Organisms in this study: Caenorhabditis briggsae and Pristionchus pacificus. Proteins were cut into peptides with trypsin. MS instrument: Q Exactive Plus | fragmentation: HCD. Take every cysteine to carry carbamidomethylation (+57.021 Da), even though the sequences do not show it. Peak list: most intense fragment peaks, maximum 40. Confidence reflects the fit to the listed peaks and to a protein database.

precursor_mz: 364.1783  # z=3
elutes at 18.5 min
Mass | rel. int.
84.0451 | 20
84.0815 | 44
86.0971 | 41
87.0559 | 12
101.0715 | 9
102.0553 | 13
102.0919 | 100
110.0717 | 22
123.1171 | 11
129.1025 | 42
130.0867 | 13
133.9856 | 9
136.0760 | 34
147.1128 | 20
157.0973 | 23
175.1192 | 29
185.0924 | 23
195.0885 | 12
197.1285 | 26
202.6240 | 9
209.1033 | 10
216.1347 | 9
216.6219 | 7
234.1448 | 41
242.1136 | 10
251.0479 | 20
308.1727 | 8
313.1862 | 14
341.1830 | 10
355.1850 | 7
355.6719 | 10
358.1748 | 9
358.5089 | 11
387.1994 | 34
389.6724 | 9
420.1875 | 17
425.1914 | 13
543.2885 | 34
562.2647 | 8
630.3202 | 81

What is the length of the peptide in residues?
Peptide length = 9 residues.

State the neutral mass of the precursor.
Applying (m/z − 1.00728) × 3 yields 1089.513 Da.

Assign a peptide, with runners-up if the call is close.
QLAHEYDSK - 0.98

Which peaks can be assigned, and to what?
84.0451	Imm-E-H2O
84.0815	Imm-K-NH3
86.0971	Imm-L/I
101.0715	a1
102.0553	Imm-E
110.0717	Imm-H
129.1025	y1-H2O
130.0867	y1-NH3
136.0760	Imm-Y
147.1128	y1
216.1347	y2-H2O
216.6219	b4-H2O(2+)
234.1448	y2
313.1862	b3
358.1748	p-H2O(3+)
358.5089	p-H2O(3+) M+1
389.6724	y6(2+)
420.1875	b7-H2O(2+)
425.1914	y7(2+)
562.2647	b5-NH3